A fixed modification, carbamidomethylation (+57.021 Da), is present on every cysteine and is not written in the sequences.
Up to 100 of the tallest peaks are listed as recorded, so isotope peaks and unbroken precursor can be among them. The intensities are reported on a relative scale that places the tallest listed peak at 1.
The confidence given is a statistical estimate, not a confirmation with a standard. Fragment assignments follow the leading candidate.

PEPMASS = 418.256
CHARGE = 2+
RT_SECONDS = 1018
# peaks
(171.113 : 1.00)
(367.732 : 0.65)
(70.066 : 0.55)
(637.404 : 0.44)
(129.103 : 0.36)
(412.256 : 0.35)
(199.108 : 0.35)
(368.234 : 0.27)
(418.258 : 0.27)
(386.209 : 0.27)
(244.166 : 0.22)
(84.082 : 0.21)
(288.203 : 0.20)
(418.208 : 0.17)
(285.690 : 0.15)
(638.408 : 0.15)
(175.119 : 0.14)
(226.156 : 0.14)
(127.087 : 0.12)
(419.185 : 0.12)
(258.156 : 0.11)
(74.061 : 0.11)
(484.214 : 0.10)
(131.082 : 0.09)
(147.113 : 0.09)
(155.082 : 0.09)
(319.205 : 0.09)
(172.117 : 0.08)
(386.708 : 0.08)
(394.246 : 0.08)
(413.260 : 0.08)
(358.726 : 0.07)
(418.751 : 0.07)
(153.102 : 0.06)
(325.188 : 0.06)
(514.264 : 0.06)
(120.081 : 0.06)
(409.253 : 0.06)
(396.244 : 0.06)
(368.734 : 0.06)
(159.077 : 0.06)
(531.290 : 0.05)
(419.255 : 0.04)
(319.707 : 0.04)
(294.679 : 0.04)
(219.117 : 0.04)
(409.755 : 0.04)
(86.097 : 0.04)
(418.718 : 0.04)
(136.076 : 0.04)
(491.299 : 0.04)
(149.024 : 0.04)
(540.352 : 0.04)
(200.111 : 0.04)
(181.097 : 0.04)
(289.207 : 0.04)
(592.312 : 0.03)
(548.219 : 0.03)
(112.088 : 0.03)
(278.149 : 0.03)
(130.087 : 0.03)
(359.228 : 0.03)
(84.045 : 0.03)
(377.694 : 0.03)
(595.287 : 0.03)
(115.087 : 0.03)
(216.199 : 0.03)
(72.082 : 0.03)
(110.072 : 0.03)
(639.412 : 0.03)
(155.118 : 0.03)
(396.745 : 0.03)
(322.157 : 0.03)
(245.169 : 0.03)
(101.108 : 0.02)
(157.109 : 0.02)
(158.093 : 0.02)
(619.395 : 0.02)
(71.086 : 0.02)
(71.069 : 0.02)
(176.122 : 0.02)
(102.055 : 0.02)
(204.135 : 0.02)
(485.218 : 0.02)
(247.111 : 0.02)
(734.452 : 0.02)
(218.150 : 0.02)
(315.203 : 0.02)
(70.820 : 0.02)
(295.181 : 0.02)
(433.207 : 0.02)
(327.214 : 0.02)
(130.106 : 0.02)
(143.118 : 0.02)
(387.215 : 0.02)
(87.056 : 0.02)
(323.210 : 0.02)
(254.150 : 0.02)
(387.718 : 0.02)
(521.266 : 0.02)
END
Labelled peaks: 147.113 (y1+) | 244.166 (y2+) | 315.203 (y3+) | 412.256 (y4+) | 540.352 (y5+) | 637.404 (y6+) | 319.205 (y6++) | 734.452 (y7+) | 367.732 (y7++) | 199.108 (b2+) | 129.103 (y1-H2O+) | 130.087 (y1-NH3+) | 226.156 (y2-H2O+) | 394.246 (y4-H2O+) | 181.097 (b2-H2O+) | 278.149 (b3-H2O+) | 74.061 (a1+) | 171.113 (a2+) | 409.253 (precursor-H2O++) | 418.258 (precursor++) | 323.210 (int PPK) | 491.299 (int PPKPA) | 70.066 (imm. P) | 84.082 (imm. K-NH3) | 101.108 (imm. K) | 71.069 (imm. P 13C) | 130.106 (y1-H2O+ 13C) | 172.117 (a2+ 13C) | 200.111 (b2+ 13C) | 245.169 (y2+ 13C) | 319.707 (y6++ 13C) | 368.234 (y7++ 13C) | 368.734 (y7++ 13C2) | 409.755 (precursor-H2O++ 13C) | 413.260 (y4+ 13C) | 638.408 (y6+ 13C) | 639.412 (y6+ 13C2)
Best match: TPPKPAPK, 99%
Modified residues: none
Formula: C39H66N10O10
Calculated mass: 834.4963 Da
Explained intensity: 65%
Neutral mass: 834.497 Da

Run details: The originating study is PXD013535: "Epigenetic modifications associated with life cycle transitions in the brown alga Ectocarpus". Species of origin: Ectocarpus siliculosus. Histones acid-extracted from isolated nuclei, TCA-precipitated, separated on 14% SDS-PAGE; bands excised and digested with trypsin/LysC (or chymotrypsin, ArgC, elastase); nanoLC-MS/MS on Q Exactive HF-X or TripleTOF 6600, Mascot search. Conditions of this sample: strain: Ec32; material: histones from isolated nuclei; extract: acid-extracted histones, SDS-PAGE gel band, protease digest. Protease for the digest: trypsin. Setup: Q Exactive HF-X, HCD.